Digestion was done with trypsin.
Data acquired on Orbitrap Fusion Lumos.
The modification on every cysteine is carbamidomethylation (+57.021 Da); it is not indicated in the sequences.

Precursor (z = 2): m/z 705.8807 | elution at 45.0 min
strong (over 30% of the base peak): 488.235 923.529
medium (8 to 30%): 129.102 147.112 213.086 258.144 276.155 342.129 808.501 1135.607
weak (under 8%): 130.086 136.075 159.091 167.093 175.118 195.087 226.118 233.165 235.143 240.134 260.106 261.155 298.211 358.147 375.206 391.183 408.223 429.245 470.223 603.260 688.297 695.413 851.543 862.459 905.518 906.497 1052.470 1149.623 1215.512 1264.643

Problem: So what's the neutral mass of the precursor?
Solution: 1409.747 Da, where the mass equals 2 times (m/z − 1.00728).

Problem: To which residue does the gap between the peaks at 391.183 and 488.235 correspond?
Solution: The gap comes to 97.052. The residue that fits is proline (P), residue mass 97.053.

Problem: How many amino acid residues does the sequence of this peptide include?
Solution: Length: 12 residues.

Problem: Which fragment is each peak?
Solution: y1+ +K at 147.11, y2+ +E at 276.16, y3+ +N[Deamidated] at 391.18, y4+ +P at 488.24, y5+ +D at 603.26, b6+ at 695.41, b7+ +L at 808.50, b8+ +D at 923.53, b10+ +PN[Deamidated] at 1135.61, b11+ +E at 1264.64, y1-H2O+ at 129.10, y1-NH3+ at 130.09, y2-H2O+ at 258.14, y4-H2O+ at 470.22, b8-H2O+ at 905.52, b8-NH3+ at 906.50, int(DP) at 213.09, int(PQ) at 226.12, int(PN[Deamidated]E) at 342.13

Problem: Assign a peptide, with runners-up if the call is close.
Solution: {"RPQVTLLDPN[Deamidated]EK": "99%"}